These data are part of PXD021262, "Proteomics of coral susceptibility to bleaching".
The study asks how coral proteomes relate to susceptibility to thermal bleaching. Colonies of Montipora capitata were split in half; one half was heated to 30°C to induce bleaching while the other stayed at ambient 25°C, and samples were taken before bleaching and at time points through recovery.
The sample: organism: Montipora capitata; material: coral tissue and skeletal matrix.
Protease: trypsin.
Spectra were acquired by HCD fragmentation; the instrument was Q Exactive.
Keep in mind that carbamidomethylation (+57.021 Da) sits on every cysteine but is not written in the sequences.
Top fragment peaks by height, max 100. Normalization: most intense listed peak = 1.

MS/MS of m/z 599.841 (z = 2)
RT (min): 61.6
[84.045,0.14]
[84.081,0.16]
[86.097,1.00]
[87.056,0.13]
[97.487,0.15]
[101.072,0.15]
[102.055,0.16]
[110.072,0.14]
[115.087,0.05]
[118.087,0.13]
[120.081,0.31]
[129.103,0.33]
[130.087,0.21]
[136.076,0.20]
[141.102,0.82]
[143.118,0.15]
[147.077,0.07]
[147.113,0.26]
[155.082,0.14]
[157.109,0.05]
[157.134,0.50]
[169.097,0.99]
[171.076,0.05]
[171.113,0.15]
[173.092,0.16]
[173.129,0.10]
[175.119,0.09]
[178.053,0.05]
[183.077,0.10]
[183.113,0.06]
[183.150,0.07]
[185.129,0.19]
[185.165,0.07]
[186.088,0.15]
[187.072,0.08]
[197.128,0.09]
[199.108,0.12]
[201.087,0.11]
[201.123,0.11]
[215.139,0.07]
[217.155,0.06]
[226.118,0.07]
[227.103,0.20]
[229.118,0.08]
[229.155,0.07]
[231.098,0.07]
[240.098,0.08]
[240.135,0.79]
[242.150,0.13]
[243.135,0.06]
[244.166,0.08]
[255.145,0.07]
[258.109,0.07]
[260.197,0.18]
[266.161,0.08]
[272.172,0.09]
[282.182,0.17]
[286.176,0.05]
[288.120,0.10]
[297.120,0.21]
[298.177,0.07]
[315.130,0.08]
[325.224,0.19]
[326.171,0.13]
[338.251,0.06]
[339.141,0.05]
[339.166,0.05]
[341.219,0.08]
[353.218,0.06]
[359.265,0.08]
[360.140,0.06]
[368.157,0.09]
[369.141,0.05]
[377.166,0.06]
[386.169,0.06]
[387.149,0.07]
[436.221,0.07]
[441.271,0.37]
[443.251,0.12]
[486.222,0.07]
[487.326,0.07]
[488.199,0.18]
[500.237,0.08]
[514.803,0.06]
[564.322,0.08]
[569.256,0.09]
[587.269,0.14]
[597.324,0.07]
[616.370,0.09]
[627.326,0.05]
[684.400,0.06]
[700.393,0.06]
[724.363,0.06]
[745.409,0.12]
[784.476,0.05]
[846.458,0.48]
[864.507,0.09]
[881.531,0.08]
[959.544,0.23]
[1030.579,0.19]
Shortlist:
  APAITEEQVIK | 99%
PTMs: none
Chemical formula: C53H91N13O18
Theoretical neutral mass: 1197.6605 Da
Share of listed intensity explained: 50%
Backbone bonds with an ion: 10 of 10
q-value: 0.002
Neutral mass: 1197.667 Da
Peak assignments: 147.11 [y1 +K] | 260.20 [y2 +I] | 359.27 [y3 +V] | 487.33 [y4 +Q] | 616.37 [y5 +E] | 745.41 [y6 +E] | 846.46 [y7 +T] | 959.54 [y8 +I] | 1030.58 [y9 +A] | 564.32 [y10^2 +P] | 169.10 [b2 +AP] | 240.14 [b3 +A] | 353.22 [b4 +I] | 129.10 [y1-18] | 130.09 [y1-17] | 141.10 [a2] | 325.22 [a4] | 282.18 [int. PAI] | 286.18 [int. AIT] | 341.22 [int. QVI] | 360.14 [int. TEE] | 369.14 [int. EEQ-18] | 387.15 [int. EEQ] | 486.22 [int. EEQV] | 488.20 [int. TEEQ] | 84.05 [imm(E-18)] | 84.08 [imm(K-17)] | 86.10 [imm(L/I)] | 101.07 [imm(Q)] | 102.06 [imm(E)]